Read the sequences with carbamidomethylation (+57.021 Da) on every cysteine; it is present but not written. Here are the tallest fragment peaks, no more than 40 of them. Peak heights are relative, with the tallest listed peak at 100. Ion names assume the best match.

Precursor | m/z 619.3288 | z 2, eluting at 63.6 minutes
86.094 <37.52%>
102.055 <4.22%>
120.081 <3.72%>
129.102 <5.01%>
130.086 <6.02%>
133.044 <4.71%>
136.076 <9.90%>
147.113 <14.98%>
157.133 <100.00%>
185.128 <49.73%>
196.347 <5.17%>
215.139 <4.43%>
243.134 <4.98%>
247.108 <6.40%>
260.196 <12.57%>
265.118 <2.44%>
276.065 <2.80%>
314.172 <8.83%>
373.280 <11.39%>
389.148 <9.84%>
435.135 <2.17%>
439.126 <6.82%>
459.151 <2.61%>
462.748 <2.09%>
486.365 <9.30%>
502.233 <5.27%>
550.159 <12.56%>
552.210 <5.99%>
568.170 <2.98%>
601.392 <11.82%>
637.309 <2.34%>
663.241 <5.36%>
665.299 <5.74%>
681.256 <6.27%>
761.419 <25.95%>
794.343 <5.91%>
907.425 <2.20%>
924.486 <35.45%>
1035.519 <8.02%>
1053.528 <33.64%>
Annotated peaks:
86.094 imm. L/I
102.055 imm. E
129.102 y1-18
130.086 y1-17
133.044 imm. C(cam)
136.076 imm. Y
147.113 y1
157.133 a2
185.128 b2
215.139 internal LE-28
243.134 internal LE
260.196 y2
276.065 internal CD
314.172 b3
373.280 y3
389.148 internal CDL
439.126 internal YCD
462.748 y7^2+
486.365 y4
502.233 internal CDLL
552.210 internal YCDL
568.170 internal EYCD
601.392 y5
761.419 y6
924.486 y7
1035.519 y8-18
1053.528 y8
Rank 1: ALEYCDLLLK (prob. 0.99)
Mods: only the fixed ones | Calculated monoisotopic mass: 1236.6424 Da | Error: +0.5 ppm | Intensity explained: 87% | Backbone bonds with an ion: 8 of 9 | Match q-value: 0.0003 | Source protein: Phospho-2-dehydro-3-deoxyheptonate aldolase (SMACR_08477, A0A8S8ZI64) | Neutral mass: 1236.643 Da | Cleavage: one end was not made by the enzyme

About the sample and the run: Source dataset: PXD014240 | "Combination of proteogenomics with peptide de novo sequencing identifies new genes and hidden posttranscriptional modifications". Source organism: Sordaria macrospora. Experimental condition: strain: R19027 (wild type); genotype: wild type; genome: PRJNA391581; material: mycelium; time: 7 days; medium: BMM liquid medium; method: trypsin digestion, pH 8. The peptides come from proteins digested with trypsin.